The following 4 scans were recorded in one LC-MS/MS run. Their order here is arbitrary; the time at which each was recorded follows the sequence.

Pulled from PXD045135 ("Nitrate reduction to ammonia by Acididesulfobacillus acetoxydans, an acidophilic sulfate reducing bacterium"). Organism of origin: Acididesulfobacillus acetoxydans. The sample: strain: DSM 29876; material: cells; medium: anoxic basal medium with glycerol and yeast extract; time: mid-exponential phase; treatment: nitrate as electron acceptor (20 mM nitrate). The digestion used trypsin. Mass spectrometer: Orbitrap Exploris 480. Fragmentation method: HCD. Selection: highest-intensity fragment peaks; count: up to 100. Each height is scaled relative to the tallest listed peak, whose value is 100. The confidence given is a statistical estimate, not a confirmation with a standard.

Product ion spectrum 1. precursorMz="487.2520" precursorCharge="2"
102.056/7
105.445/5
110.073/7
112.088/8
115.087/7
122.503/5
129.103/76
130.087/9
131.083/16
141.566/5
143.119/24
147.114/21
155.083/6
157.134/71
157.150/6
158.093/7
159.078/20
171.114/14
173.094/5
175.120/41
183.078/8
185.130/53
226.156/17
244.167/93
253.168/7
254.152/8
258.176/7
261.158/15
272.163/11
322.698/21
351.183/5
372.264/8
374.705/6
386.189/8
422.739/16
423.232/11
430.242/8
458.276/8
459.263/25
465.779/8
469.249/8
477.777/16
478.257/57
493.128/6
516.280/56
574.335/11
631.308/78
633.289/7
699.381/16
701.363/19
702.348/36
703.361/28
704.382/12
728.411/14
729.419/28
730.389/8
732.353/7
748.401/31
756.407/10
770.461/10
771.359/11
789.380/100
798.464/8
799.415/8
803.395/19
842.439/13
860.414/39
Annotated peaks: y1-18 129.103 | y1-17 130.087 | AS-28 internal 131.083 | y1 147.114 | GP internal 155.083 | a2 157.134 | AS internal 159.078 | b2 185.130 | a3 244.167 | b3-18 254.152 | y3 261.158 | b3 272.163 | y9-18(2+) 386.189 | y5 459.263 | p-18(2+) 478.257 | y6 516.280 | y7 631.308 | y8 702.348 | y9-18 771.359 | y9 789.380 | y10 860.414
Best match: LASAN[Deamidated]GPTGGK (confidence 99%)
Retention time: 5.4 min

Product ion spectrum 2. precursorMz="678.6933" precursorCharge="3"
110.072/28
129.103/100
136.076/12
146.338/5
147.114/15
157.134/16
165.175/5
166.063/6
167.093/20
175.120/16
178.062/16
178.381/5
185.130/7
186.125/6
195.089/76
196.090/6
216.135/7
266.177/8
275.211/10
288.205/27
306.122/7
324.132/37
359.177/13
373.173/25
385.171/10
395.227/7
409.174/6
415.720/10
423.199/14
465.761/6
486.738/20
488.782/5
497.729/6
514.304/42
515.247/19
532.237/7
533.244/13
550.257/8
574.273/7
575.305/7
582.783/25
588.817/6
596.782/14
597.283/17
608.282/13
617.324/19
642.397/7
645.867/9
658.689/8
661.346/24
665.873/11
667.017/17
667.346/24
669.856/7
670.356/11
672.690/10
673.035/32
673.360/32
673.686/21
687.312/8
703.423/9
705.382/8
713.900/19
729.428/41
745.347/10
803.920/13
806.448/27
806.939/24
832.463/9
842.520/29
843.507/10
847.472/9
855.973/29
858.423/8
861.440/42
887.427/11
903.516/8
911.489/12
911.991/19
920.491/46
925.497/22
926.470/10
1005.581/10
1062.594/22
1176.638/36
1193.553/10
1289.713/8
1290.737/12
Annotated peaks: immonium H 110.072 | immonium Y 136.076 | a2 167.093 | y1 175.120 | b2 195.089 | b2 iso1 196.090 | SK internal 216.135 | y2 288.205 | b3-18 306.122 | b3 324.132 | b7(2+) 373.173 | b4 423.199 | b9(2+) 486.738 | y4 514.304 | b10(2+) 515.247 | y10(2+) 588.817 | b11(2+) 596.782 | b11(2+) iso1 597.283 | b6 608.282 | y5 642.397 | p-18(3+) 672.690 | y12-17(2+) 705.382 | y12(2+) 713.900 | y6 729.428 | b7 745.347 | y14(2+) 806.448 | y7 842.520 | y15(2+) 855.973 | b8 858.423 | y16-18(2+) 911.489 | y16-17(2+) 911.991 | y16(2+) 920.491 | y8 1005.581 | y9 1062.594 | y10 1176.638 | y11 1289.713
Best match: GHEVGQHLNGYISKPEIR (confidence 99%)
Retention time: 14.9 min

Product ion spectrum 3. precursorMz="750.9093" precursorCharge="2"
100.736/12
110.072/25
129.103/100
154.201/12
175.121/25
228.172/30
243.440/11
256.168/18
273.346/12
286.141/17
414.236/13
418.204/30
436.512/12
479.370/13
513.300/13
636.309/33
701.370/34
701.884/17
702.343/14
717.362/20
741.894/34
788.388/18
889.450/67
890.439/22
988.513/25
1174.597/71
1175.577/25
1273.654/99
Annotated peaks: y1 175.121 | b2 228.172 | AAL internal 256.168 | VGE internal 286.141 | KVGE internal 414.236 | y4 418.204 | b5 513.300 | y14(2+) 701.370 | y7 717.362 | p-18(2+) 741.894 | y8 788.388 | y9 889.450 | y10 988.513 | y12 1174.597 | y13 1273.654
Best match: VKVGEVTAALN[Deamidated]GEGR (confidence 95%)
Retention time: 20.0 min

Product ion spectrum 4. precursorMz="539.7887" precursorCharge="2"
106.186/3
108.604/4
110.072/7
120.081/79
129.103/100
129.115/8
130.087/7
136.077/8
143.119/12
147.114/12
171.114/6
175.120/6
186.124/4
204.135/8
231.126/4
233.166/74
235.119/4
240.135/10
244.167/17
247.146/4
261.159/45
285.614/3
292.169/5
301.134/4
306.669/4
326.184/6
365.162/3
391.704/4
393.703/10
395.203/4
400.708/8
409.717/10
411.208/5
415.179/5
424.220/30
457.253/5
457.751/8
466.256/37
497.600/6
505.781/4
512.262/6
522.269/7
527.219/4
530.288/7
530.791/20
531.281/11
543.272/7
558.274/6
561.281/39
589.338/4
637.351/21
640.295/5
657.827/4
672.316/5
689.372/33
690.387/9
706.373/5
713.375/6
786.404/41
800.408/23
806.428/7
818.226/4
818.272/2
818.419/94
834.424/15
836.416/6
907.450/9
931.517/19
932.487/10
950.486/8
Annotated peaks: immonium H 110.072 | immonium F 120.081 | y1-18 129.103 | y1-17 130.087 | immonium Y 136.077 | y1 147.114 | y2-18 186.124 | y2 204.135 | a2 233.166 | b2 261.159 | EKH internal 395.203 | b6-18(2+) 400.708 | b6(2+) 409.717 | y4 424.220 | y8-18(2+) 457.253 | y8(2+) 466.256 | p-18(2+) 530.791 | p-17(2+) 531.281 | EKHY internal 558.274 | y5 561.281 | b5-18 637.351 | y6 689.372 | b6-18 800.408 | b6 818.419 | y8 931.517
Best match: FLEKHYGGK (confidence 99%)
Retention time: 6.3 min